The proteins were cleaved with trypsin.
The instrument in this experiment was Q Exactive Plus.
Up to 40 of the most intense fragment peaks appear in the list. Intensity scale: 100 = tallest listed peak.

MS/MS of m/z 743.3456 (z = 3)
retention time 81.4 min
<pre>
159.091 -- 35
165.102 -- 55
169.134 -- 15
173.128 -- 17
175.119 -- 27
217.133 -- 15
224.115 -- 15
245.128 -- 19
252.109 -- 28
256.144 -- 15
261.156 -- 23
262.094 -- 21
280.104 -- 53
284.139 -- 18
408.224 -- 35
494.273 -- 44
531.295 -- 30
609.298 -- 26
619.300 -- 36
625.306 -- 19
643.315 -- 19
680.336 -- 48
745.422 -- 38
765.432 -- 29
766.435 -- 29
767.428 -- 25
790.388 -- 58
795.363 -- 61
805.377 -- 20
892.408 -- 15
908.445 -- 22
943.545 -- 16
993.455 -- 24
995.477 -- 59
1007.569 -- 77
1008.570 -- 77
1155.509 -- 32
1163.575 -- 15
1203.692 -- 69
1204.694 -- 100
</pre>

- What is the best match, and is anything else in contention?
  TFHGSIFPWC[Carbamidomethyl]SLDADYVGR
P(correct): 99%
Lower-ranked matches: none in contention

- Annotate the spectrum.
  159.09,immonium W
175.12,y1
494.27,y4
609.30,y5
625.31,b6-H2O
643.32,b6
680.34,y6
790.39,b7
795.36,y7
908.45,y8
995.48,y9
1155.51,y10

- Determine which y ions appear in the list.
  y1, y4, y5, y6, y7, y8, y9 and y10.

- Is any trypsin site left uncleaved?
  None present.

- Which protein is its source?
  Binder of sperm 1 (rsvp14, B7VBV2), residues 59 to 77; number of other genes with the same peptide: 1.

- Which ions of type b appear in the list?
  b6 and b7.